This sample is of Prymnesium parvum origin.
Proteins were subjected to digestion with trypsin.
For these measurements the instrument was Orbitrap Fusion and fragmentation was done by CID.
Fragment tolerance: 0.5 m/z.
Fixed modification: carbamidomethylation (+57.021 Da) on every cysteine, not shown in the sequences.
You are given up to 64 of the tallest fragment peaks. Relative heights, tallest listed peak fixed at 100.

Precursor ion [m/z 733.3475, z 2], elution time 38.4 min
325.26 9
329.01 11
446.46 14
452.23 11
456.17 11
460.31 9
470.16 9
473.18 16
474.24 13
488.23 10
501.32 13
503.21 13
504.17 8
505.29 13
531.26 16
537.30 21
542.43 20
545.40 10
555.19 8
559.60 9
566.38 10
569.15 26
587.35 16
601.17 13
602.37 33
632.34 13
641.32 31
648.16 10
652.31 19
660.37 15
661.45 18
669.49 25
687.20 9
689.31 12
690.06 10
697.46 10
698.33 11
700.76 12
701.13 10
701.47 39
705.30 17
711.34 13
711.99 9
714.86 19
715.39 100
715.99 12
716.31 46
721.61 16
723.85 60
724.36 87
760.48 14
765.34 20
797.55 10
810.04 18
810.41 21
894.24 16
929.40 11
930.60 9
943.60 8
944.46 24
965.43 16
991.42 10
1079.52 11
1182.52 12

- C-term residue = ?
  Arginine, symbol R.

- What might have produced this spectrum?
  LATTNAELDQM(ox)SR
Probability correct: 99%

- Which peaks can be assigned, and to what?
  501.32,b5
537.30,y4
641.32,y11++
652.31,y5
701.47,b7
724.36,precursor-H2O++
765.34,y6
929.40,b9
965.43,y8
1079.52,y9